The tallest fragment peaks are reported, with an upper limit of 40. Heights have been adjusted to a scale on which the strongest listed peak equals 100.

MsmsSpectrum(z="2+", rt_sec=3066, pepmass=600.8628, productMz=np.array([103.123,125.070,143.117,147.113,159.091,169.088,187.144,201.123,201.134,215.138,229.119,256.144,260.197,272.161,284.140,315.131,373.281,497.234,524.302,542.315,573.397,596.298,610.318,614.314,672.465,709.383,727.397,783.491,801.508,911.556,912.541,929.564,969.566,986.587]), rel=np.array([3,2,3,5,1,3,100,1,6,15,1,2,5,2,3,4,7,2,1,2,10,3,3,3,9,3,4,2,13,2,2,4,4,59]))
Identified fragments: y1 +K 147.113, y2 +L 260.197, y3 +L 373.281, y5 +SI 573.397, y6 +V 672.465, y7 +E 801.508, y8 +Q 929.564, y9 +G 986.587, b2 +TI 215.138, b3 +G 272.161, y7-18 783.491, y8-18 911.556, y8-17 912.541, y9-17 969.566, b6-18 610.318, a2 187.144, SI internal 201.123, EV internal 229.119, GQE internal 315.131
Interpretation: TIGQEVSILLK (confident)
Modifications: none
Formula: C54H97N13O17
Calculated monoisotopic mass: 1199.7125 Da
Intensity explained: 86%
Backbone bonds with an ion: 8 of 10
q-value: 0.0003
Measured neutral mass: 1199.711 Da
Order taken from the database: T1-I2, S7-I8

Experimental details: Proteins were digested with trypsin.